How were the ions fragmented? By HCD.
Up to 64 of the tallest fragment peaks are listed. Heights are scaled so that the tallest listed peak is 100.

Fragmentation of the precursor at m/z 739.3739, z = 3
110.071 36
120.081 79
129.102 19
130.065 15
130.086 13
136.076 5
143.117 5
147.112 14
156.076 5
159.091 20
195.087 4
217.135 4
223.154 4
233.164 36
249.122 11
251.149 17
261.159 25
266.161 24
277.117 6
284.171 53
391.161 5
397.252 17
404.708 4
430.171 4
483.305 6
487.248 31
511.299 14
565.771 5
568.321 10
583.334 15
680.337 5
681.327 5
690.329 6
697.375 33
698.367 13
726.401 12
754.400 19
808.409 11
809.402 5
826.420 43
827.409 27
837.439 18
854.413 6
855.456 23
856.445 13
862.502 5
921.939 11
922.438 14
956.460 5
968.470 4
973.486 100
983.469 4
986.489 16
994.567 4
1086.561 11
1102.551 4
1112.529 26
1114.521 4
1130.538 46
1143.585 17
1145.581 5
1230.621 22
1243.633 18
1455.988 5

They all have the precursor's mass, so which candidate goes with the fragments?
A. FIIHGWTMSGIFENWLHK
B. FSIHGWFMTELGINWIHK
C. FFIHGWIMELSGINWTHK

A, FIIHGWTMSGIFENWLHK.

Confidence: 0.99
Peak labels: 110.071 is imm H; 120.081 is imm F; 129.102 is y1-H2O; 130.086 is y1-NH3; 147.112 is y1; 159.091 is imm W; 195.087 is int. HG; 223.154 is int. IH-CO; 233.164 is a2; 249.122 is int. FE-CO; 251.149 is int. IH; 261.159 is b2; 266.161 is y2-H2O; 277.117 is int. FE; 284.171 is y2; 391.161 is int. FEN; 397.252 is y3; 404.708 is y6-H2O^2; 430.171 is int. ENW; 483.305 is a4; 487.248 is y7^2; 511.299 is b4; 565.771 is b10^2; 568.321 is b5; 583.334 is y4; 681.327 is y11^2; 697.375 is y5; 726.401 is a6; 754.400 is b6; 808.409 is y6-H2O; 809.402 is y6-NH3; 826.420 is y6; 837.439 is b7-H2O; 855.456 is b7; 921.939 is y15^2; 922.438 is y15^2 isotope; 956.460 is y7-NH3; 968.470 is b8-H2O; 973.486 is y7; 986.489 is b8; 1086.561 is y8; 1102.551 is a10; 1112.529 is b10-H2O; 1130.538 is b10; 1143.585 is y9; 1230.621 is y10; 1243.633 is b11